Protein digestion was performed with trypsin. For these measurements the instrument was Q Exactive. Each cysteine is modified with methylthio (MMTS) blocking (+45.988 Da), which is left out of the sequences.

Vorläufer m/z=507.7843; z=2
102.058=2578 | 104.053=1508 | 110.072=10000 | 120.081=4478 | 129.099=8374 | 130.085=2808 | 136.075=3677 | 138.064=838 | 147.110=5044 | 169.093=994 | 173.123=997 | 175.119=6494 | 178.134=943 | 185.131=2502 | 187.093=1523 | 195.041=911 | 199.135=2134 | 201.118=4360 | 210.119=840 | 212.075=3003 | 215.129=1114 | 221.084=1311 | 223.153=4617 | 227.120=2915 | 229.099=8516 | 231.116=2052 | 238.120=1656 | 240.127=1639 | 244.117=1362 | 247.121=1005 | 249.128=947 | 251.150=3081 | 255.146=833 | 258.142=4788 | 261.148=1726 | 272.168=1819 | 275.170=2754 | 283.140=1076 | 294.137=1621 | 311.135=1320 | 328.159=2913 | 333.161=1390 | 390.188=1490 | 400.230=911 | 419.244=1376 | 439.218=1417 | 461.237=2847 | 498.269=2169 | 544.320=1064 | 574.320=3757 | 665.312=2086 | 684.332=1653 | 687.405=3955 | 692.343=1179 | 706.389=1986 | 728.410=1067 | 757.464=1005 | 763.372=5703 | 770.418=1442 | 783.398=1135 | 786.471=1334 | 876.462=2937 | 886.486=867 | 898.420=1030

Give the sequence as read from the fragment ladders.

Precursor (2+) at m/z 507.7843: neutral mass 1013.554 Da.

y ladder, read from the C-terminal end, beginning with water plus a proton (19.018):
y1 147.110: +128.092 = K
y2 275.170: +128.060 = Q
y? 461.237: +186.067 = a gap that fits W, or A + D, or E + G (order open)
y? 574.320: +113.083 = L/I
y? 687.405: +113.085 = L/I
y? 786.471: +99.066 = V
Taking the last y ion from MH+ leaves 228.09 = a gap that fits M + P, or N + N (order open)

Result: [228.09 Da]VLL[186.067 Da]QK, incomplete where a mass is shown. Each L may be isoleucine.

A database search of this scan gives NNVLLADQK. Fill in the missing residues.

- NN: calculated 228.086, observed 228.09
- AD: calculated 186.064, observed 186.067
Calculated mass 1013.551 Da; observed 1013.554 Da.

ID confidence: very high, 99%
Peak annotations: 147.11 (y1), 258.14 (y2-NH3), 687.41 (y6), 574.32 (y5), 328.16 (b3), 461.24 (y4), 130.09 (y1-NH3), 275.17 (y2), 786.47 (y7), 311.14 (b3-NH3)